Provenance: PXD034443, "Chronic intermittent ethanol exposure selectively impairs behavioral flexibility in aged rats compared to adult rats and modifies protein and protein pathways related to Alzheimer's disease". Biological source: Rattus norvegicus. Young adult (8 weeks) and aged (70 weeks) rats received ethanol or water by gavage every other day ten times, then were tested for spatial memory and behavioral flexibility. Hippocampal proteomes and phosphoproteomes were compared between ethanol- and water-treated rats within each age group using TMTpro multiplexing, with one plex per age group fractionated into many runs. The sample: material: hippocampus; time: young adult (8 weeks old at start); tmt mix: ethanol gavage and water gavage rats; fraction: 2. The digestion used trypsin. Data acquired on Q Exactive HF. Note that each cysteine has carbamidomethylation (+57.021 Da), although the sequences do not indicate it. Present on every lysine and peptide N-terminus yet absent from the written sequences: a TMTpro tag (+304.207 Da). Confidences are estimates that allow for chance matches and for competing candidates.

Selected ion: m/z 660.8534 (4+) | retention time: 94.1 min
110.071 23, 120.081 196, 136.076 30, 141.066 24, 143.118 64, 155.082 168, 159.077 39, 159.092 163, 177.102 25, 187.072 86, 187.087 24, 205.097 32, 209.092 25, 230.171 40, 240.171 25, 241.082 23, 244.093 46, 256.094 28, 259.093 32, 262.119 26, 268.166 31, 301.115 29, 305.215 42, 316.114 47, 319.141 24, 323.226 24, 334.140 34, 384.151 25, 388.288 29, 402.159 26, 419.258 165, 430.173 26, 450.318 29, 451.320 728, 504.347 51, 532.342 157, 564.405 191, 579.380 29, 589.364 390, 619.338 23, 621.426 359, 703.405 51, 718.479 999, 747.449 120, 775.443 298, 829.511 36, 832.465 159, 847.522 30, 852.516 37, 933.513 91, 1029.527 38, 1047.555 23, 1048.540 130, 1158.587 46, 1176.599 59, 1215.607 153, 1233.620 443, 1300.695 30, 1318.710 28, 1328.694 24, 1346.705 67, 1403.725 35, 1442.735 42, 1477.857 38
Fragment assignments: y(1) = 451.320, y(2) = 564.405, y(3) = 621.426, y(4) = 718.479, y(5) = 847.522, y(9)^2 = 619.338, b(1) = 419.258, b(2) = 532.342, b(3) = 589.364, b(4) = 775.443, b(5) = 832.465, b(6) = 933.513, b(7) = 1048.540, b(8) = 1176.599, b(9) = 1233.620, b(10) = 1346.705, b(11) = 1403.725, y(5)-H2O = 829.511, b(8)-H2O = 1158.587, b(9)-H2O = 1215.607, b(10)-H2O = 1328.694, b(12)-H2O = 1442.735, a(2) = 504.347, a(4) = 747.449, a(10) = 1318.710, int(GT-H2O) = 141.066, int(PG) = 155.082, int(GT) = 159.077, int(GF-CO) = 177.102, int(GE) = 187.072, int(GF) = 205.097, int(EE-H2O) = 241.082, int(DQ) = 244.093, int(EE) = 259.093, int(GGF) = 262.119, int(PGI) = 268.166, int(DQG) = 301.115, int(GEE) = 316.114, int(GGFG) = 319.141, int(FGE) = 334.140, int(GTDQ) = 402.159, imm(F) = 120.081, imm(W) = 159.092, whole tag = 305.215
Sequence: NIGWGTDQGIGGFGEEPGIK
Match probability: 99%
Not ruled out: nothing close
Modified residues: only the fixed ones
Elemental formula: C106[13C]14H184N26[15N]4O36
Mass error: +0.2 ppm
Bond coverage: 16 of 19
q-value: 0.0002